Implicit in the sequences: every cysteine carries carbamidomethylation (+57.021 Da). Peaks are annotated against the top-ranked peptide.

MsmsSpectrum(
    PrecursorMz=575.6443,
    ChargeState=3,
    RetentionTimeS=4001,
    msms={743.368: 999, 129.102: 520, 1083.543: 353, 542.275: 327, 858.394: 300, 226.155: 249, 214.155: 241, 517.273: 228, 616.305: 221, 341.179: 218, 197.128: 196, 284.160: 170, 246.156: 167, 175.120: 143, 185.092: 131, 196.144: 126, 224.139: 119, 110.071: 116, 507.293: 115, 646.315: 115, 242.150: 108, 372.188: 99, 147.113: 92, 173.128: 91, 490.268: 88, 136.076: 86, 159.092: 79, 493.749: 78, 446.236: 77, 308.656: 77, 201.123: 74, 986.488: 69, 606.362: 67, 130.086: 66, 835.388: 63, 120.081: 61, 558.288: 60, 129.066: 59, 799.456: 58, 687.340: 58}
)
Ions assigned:
- 175.12: y1
- 246.16: y2
- 446.24: y4
- 517.27: y5
- 646.32: y6
- 743.37: y7
- 372.19: y7 2+
- 858.39: y8
- 986.49: y9
- 493.75: y9 2+
- 1083.54: y10
- 542.28: y10 2+
- 242.15: b2
- 224.14: b2-H2O
- 214.16: a2
- 173.13: int VT-CO
- 197.13: int VP
- 201.12: int VT
- 226.16: int PK
- 341.18: int PKD
Peptide call: QLVTTVPKDPEAAEAR [99%]
Mods: none | Formula: C74H125N21O26 | Calculated mass: 1723.9105 Da | Mass error: +0.4 ppm | Explained intensity: 65% | Bonds covered: 10 of 15 | Protein's organism: Mus musculus | Precursor neutral mass: 1723.911 Da | Stretches of unproven order: Q1-L2, V3-V6, A13-E14

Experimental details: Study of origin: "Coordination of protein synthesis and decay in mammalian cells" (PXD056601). Sample: Mus musculus. Proteins were proteolysed with trypsin. Instrument = Orbitrap Exploris 480; fragmentation = HCD.